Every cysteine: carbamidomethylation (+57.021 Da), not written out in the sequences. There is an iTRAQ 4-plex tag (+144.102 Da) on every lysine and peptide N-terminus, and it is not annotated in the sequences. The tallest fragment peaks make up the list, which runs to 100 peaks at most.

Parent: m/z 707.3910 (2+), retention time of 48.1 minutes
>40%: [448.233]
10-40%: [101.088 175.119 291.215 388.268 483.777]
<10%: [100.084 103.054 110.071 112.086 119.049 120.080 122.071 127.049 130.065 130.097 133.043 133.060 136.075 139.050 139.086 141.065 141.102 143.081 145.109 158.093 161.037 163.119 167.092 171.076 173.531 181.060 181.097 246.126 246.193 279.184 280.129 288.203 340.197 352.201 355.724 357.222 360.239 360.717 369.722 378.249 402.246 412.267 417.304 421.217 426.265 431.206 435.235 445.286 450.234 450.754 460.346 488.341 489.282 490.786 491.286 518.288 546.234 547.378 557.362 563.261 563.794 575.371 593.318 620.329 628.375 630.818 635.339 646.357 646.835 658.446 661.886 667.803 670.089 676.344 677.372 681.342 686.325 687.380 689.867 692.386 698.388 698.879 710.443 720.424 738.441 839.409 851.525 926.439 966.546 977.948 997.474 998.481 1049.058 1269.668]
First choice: KASYLDCIR
Posterior probability: 0.99
Other candidates: none in contention
Mods: only the fixed ones | Elemental formula: C56[13C]6H104N16[15N]2O17S | Calculated mass: 1412.7690 Da | Precursor mass error: -1.1 ppm | Share of listed intensity explained: 55% | Cleavages seen: 8 of 8 | Source protein: Serotransferrin (TF, P02787) | Residues: 61-69 | Organism: Homo sapiens | Neutral mass: 1412.767 Da
Annotation:
m/z 175.12: y1
m/z 288.20: y2
m/z 448.23: y3
m/z 563.26: y4
m/z 676.34: y5
m/z 839.41: y6
m/z 926.44: y7
m/z 997.47: y8
m/z 417.30: b1
m/z 488.34: b2
m/z 575.37: b3
m/z 738.44: b4
m/z 369.72: b4 2+
m/z 851.53: b5
m/z 426.27: b5 2+
m/z 966.55: b6
m/z 483.78: b6 2+
m/z 563.79: b7 2+
m/z 620.33: b8 2+
m/z 158.09: y1-NH3
m/z 431.21: y3-NH3
m/z 546.23: y4-NH3
m/z 557.36: b3-H2O
m/z 720.42: b4-H2O
m/z 360.72: b4-H2O 2+
m/z 460.35: a2
m/z 547.38: a3
m/z 710.44: a4
m/z 698.39: p-H2O 2+
m/z 698.88: p-NH3 2+
m/z 112.09: imm. R-NH3
m/z 133.04: imm. C(cam)
m/z 136.08: imm. Y
m/z 145.11: whole tag
m/z 998.48: y8 isotope

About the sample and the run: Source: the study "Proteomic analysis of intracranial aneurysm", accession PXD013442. The sample comes from Homo sapiens. For digestion, trypsin was used. The measurements used LTQ Orbitrap as the mass spectrometer and HCD for fragmentation.